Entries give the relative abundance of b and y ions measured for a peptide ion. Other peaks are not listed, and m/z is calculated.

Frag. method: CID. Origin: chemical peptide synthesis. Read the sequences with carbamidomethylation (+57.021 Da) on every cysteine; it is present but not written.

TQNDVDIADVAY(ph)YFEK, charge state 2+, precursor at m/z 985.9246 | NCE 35
423.224 : 12 y3
459.183 : 10 b4
558.252 : 16 b5
586.287 : 20 y4
593.247 : 4 y9++
649.789 : 5 y10++
673.279 : 16 b6
707.302 : 6 y11++
756.837 : 5 y12++
786.363 : 18 b7
814.350 : 8 y13++
829.317 : 30 y5
857.400 : 16 b8
871.371 : 20 y14++
900.354 : 73 y6
935.401 : 21 y15++
972.427 : 18 b9
999.422 : 26 y7
1071.495 : 25 b10
1114.449 : 61 y8
1142.532 : 9 b11
1185.486 : 100 y9
1298.570 : 32 y10
1385.562 : 15 b12
1413.597 : 82 y11
1512.666 : 17 y12
1548.625 : 7 b13
1627.693 : 8 y13
1695.694 : 6 b14
1741.736 : 16 y14
1824.736 : 4 b15

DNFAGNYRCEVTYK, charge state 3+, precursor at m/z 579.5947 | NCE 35
230.077 : 15 b2
377.146 : 10 b3
448.183 : 9 b4
478.237 : 3 y7++
505.204 : 1 b5
510.292 : 2 y4
549.725 : 2 b9++
559.769 : 8 y8++
616.790 : 6 y9++
639.335 : 1 y5
645.301 : 93 y10++
680.819 : 95 y11++
754.354 : 100 y12++
782.310 : 1 b7
795.836 : 2 b13++
799.365 : 1 y6

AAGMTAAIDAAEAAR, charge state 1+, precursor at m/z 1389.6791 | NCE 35
503.228 : 1 b6
574.265 : 1 b7
588.310 : 100 y6
703.337 : 4 y7
802.376 : 2 b9
816.421 : 2 y8
873.413 : 3 b10
887.458 : 6 y9
944.451 : 2 b11
958.495 : 9 y10
1059.543 : 4 y11
1073.493 : 3 b12
1144.530 : 1 b13
1190.583 : 3 y12
1247.605 : 23 y13
1318.642 : 2 y14

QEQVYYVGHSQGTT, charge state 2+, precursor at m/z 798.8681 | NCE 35
258.108 : 4 b2
278.135 : 1 y3
386.167 : 8 b3
406.193 : 2 y4
475.222 : 3 y9++
485.235 : 12 b4
493.225 : 7 y5
556.754 : 1 y10++
596.275 : 34 b10++
606.288 : 2 y11++
630.284 : 16 y6
648.299 : 20 b5
660.304 : 18 b11++
670.318 : 12 y12++
687.306 : 100 y7
688.815 : 29 b12++
734.839 : 4 y13++
739.339 : 58 b13++
786.374 : 34 y8
811.362 : 8 b6
910.430 : 32 b7
949.437 : 82 y9
967.452 : 6 b8
1104.511 : 10 b9
1112.501 : 72 y10
1191.543 : 5 b10
1211.569 : 16 y11
1319.601 : 7 b11
1339.628 : 9 y12
1376.623 : 3 b12

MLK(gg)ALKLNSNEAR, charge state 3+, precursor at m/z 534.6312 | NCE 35
175.119 : 3 y1
244.138 : 4 b3++
245.132 : 9 b2
246.156 : 13 y2
375.199 : 13 y3
400.247 : 5 b6++
402.204 : 10 y7++
456.789 : 6 b7++
466.251 : 26 y8++
487.270 : 28 b3
489.242 : 8 y4
513.810 : 14 b8++
522.793 : 26 y9++
557.326 : 3 b9++
558.307 : 70 b4
576.274 : 14 y5
614.348 : 16 b10++
671.391 : 20 b5
679.381 : 100 y11++
690.317 : 14 y6
735.923 : 33 y12++
799.486 : 4 b6
803.401 : 7 y7
912.570 : 2 b7